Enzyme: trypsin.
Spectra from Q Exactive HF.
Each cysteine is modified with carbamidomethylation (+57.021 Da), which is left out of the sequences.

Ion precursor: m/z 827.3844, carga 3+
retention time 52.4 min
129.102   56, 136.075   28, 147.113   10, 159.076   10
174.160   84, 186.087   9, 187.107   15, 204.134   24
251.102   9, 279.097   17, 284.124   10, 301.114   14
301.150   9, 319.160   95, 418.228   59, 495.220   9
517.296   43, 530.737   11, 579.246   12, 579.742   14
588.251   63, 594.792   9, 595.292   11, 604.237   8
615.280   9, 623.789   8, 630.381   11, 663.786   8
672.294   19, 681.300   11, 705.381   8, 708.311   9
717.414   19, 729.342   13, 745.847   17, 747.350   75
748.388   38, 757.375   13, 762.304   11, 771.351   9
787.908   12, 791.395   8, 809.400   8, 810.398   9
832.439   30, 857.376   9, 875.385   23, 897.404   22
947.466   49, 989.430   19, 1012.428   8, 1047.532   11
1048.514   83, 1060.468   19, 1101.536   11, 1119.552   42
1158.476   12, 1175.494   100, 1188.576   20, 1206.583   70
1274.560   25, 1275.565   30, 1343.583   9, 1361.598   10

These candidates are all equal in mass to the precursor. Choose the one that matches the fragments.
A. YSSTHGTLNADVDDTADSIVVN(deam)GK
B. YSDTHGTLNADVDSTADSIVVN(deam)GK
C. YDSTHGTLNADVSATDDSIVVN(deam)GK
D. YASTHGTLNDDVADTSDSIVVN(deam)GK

The answer is C.

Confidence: secure
Marked peaks: y1 = 147.113 | y2 = 204.134 | y3 = 319.160 | y4 = 418.228 | y5 = 517.296 | y6 = 630.381 | y7 = 717.414 | y8 = 832.439 | y9 = 947.466 | y10 = 1048.514 | y11 = 1119.552 | y12 = 1206.583 | y22++ = 1101.536 | b2 = 279.097 | b5 = 604.237 | b7 = 762.304 | b8 = 875.385 | b9 = 989.430 | b9++ = 495.220 | b10 = 1060.468 | b10++ = 530.737 | b11 = 1175.494 | b11++ = 588.251 | b12 = 1274.560 | b13 = 1361.598 | b13++ = 681.300 | y1-H2O = 129.102 | y2-NH3 = 187.107 | y3-H2O = 301.150 | y12-H2O = 1188.576 | y12-H2O++ = 594.792 | b8-H2O = 857.376 | b11-NH3 = 1158.476 | b11-H2O++ = 579.246 | b11-NH3++ = 579.742 | b13-H2O = 1343.583 | b13-H2O++ = 672.294 | b14-NH3++ = 708.311 | a2 = 251.102 | internal-GT = 159.076 | internal-NA = 186.087 | internal-NAD = 301.114 | Y immonium = 136.075 | y12-H2O++ isotope = 595.292 | b12 isotope = 1275.565